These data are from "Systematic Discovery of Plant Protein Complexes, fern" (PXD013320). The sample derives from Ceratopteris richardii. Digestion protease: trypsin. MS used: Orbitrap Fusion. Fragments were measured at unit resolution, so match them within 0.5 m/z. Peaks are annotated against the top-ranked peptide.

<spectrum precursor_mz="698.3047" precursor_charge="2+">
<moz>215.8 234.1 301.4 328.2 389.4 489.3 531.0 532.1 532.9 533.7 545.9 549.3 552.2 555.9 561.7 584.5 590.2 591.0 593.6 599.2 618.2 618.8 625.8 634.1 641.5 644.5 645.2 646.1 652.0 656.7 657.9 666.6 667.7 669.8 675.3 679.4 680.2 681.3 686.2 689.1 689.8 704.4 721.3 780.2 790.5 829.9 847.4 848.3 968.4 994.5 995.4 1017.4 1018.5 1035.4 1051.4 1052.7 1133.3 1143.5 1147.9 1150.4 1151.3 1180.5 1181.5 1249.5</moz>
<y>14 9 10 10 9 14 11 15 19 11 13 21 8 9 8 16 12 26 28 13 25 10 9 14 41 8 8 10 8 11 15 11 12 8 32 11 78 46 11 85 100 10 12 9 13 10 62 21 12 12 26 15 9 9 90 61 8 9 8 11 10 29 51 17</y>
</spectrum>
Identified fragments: b3-NH3 = 328.2 | y5 = 489.3 | b5 = 549.3 | y12++ = 591.0 | y13++ = 641.5 | y7 = 675.3 | parent-H2O++ = 689.8 | b7 = 721.3 | y8 = 790.5 | y9 = 847.4 | y9 M+1 = 848.3 | y10 = 994.5 | b11-H2O = 1017.4 | b11-H2O M+1 = 1018.5 | b11 = 1035.4 | y11 = 1051.4 | b12-NH3 = 1133.3 | b12 = 1150.4 | b12 M+1 = 1151.3 | y12 = 1180.5 | b13 = 1249.5
Peptide matches:
- NTEGFGDGEGADVK, 99%
PTMs: none; Elemental formula: C57H86N16O25; Monoisotopic mass: 1394.5950 Da; Mass error: -0.1 ppm; Bonds covered: 11 of 13; Organism: Ceratopteris richardii; Order not shown by the fragments: G8-E9, G10-A11